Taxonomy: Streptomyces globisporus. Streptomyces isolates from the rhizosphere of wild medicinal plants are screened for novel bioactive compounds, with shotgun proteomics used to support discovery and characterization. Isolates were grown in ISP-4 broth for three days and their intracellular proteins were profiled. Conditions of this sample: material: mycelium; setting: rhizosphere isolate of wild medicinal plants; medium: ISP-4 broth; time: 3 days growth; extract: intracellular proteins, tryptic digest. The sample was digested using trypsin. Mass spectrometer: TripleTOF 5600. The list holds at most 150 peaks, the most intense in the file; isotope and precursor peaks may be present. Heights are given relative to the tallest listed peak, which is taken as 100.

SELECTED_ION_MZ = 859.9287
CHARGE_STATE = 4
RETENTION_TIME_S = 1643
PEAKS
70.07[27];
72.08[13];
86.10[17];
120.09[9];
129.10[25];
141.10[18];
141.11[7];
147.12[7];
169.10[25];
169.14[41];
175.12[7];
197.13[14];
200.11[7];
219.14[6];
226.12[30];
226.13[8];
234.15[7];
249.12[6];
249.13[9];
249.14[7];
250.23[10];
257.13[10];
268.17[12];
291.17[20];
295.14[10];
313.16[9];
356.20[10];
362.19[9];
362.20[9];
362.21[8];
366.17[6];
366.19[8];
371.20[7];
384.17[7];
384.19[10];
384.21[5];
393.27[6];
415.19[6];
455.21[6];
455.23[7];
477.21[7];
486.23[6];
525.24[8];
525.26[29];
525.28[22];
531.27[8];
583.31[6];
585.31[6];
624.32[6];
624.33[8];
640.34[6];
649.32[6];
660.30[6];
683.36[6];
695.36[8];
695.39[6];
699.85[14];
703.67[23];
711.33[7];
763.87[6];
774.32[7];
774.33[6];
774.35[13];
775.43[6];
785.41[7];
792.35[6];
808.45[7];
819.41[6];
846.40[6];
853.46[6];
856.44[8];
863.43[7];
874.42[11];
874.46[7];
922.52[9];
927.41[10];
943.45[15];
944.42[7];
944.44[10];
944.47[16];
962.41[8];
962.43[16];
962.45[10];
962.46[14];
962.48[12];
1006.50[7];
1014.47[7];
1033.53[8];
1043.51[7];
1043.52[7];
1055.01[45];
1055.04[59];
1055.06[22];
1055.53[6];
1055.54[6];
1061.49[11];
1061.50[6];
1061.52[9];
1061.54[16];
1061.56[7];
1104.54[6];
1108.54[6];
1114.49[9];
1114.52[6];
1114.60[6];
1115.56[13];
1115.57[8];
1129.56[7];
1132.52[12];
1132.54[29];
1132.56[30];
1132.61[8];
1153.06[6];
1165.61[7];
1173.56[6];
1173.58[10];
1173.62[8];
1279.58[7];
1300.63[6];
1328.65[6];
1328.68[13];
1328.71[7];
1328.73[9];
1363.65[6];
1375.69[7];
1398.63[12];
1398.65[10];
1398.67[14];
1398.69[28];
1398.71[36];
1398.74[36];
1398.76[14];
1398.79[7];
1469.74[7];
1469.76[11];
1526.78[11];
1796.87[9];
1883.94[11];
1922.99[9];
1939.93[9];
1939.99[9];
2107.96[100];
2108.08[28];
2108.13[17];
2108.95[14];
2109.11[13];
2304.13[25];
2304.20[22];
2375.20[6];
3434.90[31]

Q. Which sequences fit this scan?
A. EFTDKGNLGVAPVPAGSAAQGAPQGGHNLAVYAGSK
How sure: 99%

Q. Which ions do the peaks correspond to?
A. 70.07 imm P | 86.10 imm L/I | 129.10 y1-H2O+ | 147.12 y1+ | 226.12 int PAG | 234.15 y2+ | 249.13 a2+ | 268.17 int VAP | 291.17 y3+ | 362.20 y4+ | 455.23 int PAGSAA | 525.26 y5+ | 531.27 b10++ | 624.33 y6+ | 660.30 b6-H2O+ | 695.36 y7+ | 699.85 y14++ | 703.67 y23+++ | 774.35 b7-H2O+ | 792.35 b7+ | 808.45 y8+ | 819.41 y17-NH3++ | 856.44 b18++ | 863.43 y18++ | 944.44 b9-H2O+ | 962.46 b9+ | 1006.50 y22++ | 1033.53 a10+ | 1043.51 b10-H2O+ | 1055.04 y23++ | 1055.53 y23++ isotope | 1055.54 y23++ isotope | 1061.52 b10+ | 1104.54 y24++ | 1115.56 b11-NH3+ | 1132.56 b11+ | 1173.58 y12+ | 1328.68 b13+ | 1398.69 b30-NH3++ | 1398.71 y14+ | 1469.76 y15+ | 1526.78 y16+ | 1796.87 y19+ | 1883.94 y20+ | 2304.13 b25-NH3+

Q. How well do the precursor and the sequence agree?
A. Taking 859.9366 as the calculated m/z, the error equals -9.1 ppm.

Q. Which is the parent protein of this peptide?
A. Maltodextrin ABC transporter, substrate-binding protein MdxE (SGL43_01338, A0ABM9GUI5), residues 282 to 317.

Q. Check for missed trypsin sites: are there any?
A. Missed after K5; count 1.

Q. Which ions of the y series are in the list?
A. y1, y2, y3, y4, y5, y6, y7, y8, y12, y14, y15, y16, y18, y19, y20, y22, y23 and y24.